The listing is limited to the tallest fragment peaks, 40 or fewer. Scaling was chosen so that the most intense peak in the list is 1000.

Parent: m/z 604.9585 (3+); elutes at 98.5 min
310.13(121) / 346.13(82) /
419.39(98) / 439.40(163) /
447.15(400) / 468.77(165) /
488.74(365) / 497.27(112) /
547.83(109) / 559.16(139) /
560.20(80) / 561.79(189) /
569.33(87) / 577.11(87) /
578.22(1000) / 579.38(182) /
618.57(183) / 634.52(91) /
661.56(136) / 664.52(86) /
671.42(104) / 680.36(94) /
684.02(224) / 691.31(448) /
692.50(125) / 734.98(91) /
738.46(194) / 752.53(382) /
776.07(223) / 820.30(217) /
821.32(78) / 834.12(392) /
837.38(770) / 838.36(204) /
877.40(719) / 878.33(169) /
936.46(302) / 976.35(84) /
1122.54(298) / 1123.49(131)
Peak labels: 310.13 (y2); 346.13 (y5++); 419.39 (b7++); 439.40 (y7++); 447.15 (y3); 468.77 (b8++); 488.74 (y8++); 497.27 (b9++); 561.79 (b10++); 578.22 (y4); 579.38 (y4 isotope); 618.57 (b11++); 684.02 (b12++); 691.31 (y5); 692.50 (y5 isotope); 738.46 (b6); 752.53 (b13++); 776.07 (y13++); 820.30 (y6); 821.32 (y6 isotope); 834.12 (b14++); 837.38 (b7); 838.36 (b7 isotope); 877.40 (y7); 878.33 (y7 isotope); 936.46 (b8); 976.35 (y8); 1122.54 (b10); 1123.49 (b10 isotope)
Ranked matches:
* DFEKAFVVGEIMHYQ, very high
Mods: none
Molecular formula: C84H121N19O24S
Calculated monoisotopic mass: 1811.8553 Da
Precursor error: -0.9 ppm
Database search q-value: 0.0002
Organism: Schizosaccharomyces pombe
Measured neutral mass: 1811.854 Da
Order taken from the database: D1-F2, E3-F6

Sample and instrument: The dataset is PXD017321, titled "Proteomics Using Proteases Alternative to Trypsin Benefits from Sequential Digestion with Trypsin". The sample was taken from Schizosaccharomyces pombe OY26. Sample conditions: strain: oy26; material: whole cell lysate; extract: in-gel digest with AspN. Enzyme used for proteolysis: Asp-N. The measurements used LTQ Orbitrap Elite as the mass spectrometer and CID for fragmentation. The fragment scans are low resolution (about ±0.5 m/z).